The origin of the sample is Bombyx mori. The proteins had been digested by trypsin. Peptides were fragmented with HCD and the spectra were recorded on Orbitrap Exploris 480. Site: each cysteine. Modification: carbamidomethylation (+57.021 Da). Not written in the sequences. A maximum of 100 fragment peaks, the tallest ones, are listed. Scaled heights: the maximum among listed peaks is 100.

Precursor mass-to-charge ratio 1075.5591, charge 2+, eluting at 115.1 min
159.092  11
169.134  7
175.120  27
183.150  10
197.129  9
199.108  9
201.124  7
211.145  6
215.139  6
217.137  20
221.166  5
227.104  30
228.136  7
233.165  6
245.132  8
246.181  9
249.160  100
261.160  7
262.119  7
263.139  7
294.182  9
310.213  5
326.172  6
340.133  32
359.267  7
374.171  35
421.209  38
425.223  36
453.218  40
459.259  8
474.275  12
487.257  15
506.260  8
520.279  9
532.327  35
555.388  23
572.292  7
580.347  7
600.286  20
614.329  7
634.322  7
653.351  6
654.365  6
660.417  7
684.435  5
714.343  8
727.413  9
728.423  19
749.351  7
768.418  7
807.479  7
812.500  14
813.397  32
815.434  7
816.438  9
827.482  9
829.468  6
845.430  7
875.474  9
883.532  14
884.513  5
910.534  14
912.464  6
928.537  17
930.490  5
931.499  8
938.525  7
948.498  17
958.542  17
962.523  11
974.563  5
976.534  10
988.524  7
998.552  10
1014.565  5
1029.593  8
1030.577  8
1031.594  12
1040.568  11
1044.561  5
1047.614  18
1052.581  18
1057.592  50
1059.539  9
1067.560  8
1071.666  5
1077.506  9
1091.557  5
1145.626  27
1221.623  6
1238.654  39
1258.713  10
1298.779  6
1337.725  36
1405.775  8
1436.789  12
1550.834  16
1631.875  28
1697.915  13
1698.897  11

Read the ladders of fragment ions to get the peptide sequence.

The neutral mass calculated from the precursor m/z 1075.5591 and charge 2+ is 2149.104 Da.

The y-ion series, read from the C-terminus, with a start of 19.018 (water plus a proton):
y1 175.120: +156.102 = R
y(n) 532.327: +357.207 = a gap, not read here
y(n) 660.417: +128.090 = K
y(n) 807.479: +147.062 = F
y(n) 938.525: +131.046 = M
y(n) 1052.581: +114.056 = N
y(n) 1238.654: +186.073 = W
y(n) 1337.725: +99.071 = V
y(n) 1436.789: +99.064 = V
y(n) 1550.834: +114.045 = N
y(n) 1697.915: +147.081 = F
Gap between the last y ion and the whole peptide (MH+): 452.20 = a gap, not read here

b ions: N-terminus first, starting mass one proton (1.007):
b(n) 340.133: +339.126 = a gap, not read here
b(n) 453.218: +113.085 = L/I
b(n) 600.286: +147.068 = F
b(n) 813.397: +213.111 = maybe G + R, or N + V; order not shown
b(n) 912.464: +99.067 = V

What the steps support is <339.126>LFNVVWNMFK<357.207>R; they leave the rest open. L stands for leucine or isoleucine, which have the same mass.

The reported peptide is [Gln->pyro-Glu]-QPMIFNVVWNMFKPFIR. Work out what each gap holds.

339.126 Da is [Gln->pyro-Glu]-QPM, whose residues add up to 339.125.
357.207 Da is PFI, whose residues add up to 357.205.
The peptide's calculated mass is 2149.101 Da.

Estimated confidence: 99%
Ions assigned: 175.120 y1, 532.327 y4, 660.417 y5, 807.479 y6, 938.525 y7, 1052.581 y8, 1238.654 y9, 1337.725 y10, 1436.789 y11, 1550.834 y12, 1697.915 y13, 340.133 b3, 453.218 b4, 600.286 b5, 813.397 b7, 912.464 b8, 1221.623 y9-NH3, 425.223 a4, 572.292 a5, 474.275 internal IFNV, 159.092 imm(W)